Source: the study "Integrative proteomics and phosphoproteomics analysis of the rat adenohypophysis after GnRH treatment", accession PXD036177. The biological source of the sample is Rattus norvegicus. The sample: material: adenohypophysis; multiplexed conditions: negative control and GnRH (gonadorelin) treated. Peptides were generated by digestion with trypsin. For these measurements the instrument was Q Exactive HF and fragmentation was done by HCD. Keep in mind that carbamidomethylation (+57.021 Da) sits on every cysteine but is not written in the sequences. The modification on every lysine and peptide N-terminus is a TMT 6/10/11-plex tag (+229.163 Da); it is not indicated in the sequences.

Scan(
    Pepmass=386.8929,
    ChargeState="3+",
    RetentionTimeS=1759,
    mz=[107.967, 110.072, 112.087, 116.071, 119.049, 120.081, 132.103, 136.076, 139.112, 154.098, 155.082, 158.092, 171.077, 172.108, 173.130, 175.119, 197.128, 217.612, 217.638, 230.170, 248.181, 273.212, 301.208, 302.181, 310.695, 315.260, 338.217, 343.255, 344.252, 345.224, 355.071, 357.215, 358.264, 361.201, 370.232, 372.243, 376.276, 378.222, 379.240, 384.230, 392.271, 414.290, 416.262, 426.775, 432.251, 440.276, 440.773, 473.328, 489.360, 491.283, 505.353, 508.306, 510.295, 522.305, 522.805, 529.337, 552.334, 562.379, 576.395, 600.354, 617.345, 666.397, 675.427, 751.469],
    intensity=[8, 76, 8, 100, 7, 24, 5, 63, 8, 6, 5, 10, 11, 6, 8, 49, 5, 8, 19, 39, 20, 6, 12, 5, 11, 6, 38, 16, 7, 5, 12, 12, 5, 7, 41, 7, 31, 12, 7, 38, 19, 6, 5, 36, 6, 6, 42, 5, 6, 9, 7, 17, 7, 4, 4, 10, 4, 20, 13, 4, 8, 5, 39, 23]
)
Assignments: immonium H (110.07) | immonium R-NH3 (112.09) | y(1) (116.07) | immonium F (120.08) | immonium Y (136.08) | tag ion (230.17) | b(3)-NH3++ (302.18) | b(3)++ (310.70) | b(4)++ (384.23) | b(5)++ (440.77) | b(6)++ (522.31) | b(6)++ iso1 (522.81)
Best match: RPHFLYP [90%]
Modifications: only the fixed ones; Monoisotopic mass: 1157.6549 Da; Mass error: +1.7 ppm; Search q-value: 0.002; Measured neutral mass: 1157.657 Da; Peptide ends: one end was not made by the enzyme; Residues the ladder does not order: R1-H3